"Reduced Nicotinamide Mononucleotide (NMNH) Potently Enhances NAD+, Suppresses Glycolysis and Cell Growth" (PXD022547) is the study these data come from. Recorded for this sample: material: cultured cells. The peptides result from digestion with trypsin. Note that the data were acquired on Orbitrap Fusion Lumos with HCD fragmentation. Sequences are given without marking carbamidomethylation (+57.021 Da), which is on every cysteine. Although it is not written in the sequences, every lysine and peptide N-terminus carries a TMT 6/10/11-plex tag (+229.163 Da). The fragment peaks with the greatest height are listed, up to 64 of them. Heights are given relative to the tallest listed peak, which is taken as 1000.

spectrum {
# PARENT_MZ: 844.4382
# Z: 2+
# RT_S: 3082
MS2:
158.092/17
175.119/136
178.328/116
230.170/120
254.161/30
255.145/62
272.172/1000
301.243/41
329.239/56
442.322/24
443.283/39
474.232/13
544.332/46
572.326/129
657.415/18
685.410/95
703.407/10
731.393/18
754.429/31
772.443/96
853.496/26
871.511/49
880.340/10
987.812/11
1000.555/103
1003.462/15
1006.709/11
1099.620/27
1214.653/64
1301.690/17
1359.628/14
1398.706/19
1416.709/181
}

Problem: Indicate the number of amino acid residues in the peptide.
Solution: The peptide is 13 residues long.

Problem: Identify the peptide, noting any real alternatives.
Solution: VNEISVEVDSDPR
Match probability: 0.99
Competing matches: none

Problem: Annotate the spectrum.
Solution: y2 (272.172); b11 (1416.709); y1 (175.119); b3 (572.326); cleaved tag (230.170); b7 (1000.555); b5 (772.443); b4 (685.410); b9 (1214.653); y2-NH3 (255.145); b1 (329.239); b6 (871.511); a3 (544.332); a1 (301.243); b2 (443.283); b5-H2O (754.429); y2-H2O (254.161); b8 (1099.620); b6-H2O (853.496); b11-H2O (1398.706); a4 (657.415); b10 (1301.690); y1-NH3 (158.092); y9 (1003.462); y4 (474.232)

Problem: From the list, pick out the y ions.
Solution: y1, y2, y4 and y9.

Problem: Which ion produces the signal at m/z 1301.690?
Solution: Identity of m/z 1301.690: b10 - the first 10 residues (VNEISVEVDS), charge 1+.

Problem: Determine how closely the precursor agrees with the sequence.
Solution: Theoretical m/z = 844.4386, thus error = -0.5 ppm.

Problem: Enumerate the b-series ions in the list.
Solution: b1, b2, b3, b4, b5, b6, b7, b8, b9, b10 and b11.